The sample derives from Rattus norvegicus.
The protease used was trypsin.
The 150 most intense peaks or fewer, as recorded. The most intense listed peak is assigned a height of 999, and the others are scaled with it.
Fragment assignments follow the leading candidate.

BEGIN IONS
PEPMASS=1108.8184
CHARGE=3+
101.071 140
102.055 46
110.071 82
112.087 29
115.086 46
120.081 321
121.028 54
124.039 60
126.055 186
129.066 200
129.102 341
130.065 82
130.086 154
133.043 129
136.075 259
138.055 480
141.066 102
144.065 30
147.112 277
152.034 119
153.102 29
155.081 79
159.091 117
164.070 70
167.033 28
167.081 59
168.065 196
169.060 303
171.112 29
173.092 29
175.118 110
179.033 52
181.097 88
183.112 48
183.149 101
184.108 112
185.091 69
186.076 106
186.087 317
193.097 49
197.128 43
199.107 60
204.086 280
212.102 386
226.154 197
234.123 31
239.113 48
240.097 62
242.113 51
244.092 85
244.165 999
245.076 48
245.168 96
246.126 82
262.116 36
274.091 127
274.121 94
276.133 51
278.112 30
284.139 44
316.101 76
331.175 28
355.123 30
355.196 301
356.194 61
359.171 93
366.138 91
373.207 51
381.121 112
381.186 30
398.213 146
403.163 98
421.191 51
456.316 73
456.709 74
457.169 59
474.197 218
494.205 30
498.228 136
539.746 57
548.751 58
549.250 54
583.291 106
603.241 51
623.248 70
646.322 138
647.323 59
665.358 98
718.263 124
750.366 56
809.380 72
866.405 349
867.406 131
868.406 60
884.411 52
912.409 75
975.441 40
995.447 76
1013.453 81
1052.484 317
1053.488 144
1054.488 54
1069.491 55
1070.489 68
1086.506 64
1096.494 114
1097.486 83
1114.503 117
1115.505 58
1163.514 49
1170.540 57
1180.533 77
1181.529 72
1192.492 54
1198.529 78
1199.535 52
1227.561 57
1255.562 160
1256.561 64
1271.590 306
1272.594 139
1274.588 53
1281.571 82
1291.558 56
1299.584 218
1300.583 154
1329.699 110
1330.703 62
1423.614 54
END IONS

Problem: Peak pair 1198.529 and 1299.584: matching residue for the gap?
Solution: Taking the difference yields 101.055, in agreement with threonine (T), residue mass 101.048.

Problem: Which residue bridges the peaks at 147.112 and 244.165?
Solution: Gap 97.053: proline (P), residue mass 97.053.

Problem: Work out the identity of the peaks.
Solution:
101.071: Imm-Q
102.055: Imm-E
112.087: Imm-R-17
120.081: Imm-F
129.102: y1-18
130.086: y1-17
133.043: Imm-C(cam)
136.075: Imm-Y
147.112: y1
159.091: Imm-W
169.060: b2-17
186.087: b2
226.154: y2-18
242.113: internal PGS
244.165: y2
245.168: y2 13C
355.196: y3-18
359.171: internal PNF
373.207: y3
381.121: internal GYC(+57.02)
398.213: internal PGSR
403.163: internal C(+57.02)LE
474.197: internal PNFD
494.205: internal GYC(+57.02)L
583.291: b6
603.241: internal PNFDE
646.322: y5
647.323: y5 13C
718.263: internal PNFDED
809.380: y6
866.405: y7
867.406: y7 13C
868.406: y7 13C2
1052.484: y8
1053.488: y8 13C
1054.488: y8 13C2
1163.514: y9-17
1170.540: a11
1180.533: y9
1181.529: y9 13C
1198.529: b11
1199.535: b11 13C
1271.590: a12
1272.594: a12 13C
1281.571: b12-18
1291.558: y10-17
1299.584: b12
1300.583: b12 13C
1423.614: y11

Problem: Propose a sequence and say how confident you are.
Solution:
* GQPGSRPWC(+57.02)ATTPNFDEDQQWGYC(+57.02)LEPK 99%

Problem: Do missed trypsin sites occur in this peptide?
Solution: Zero missed sites.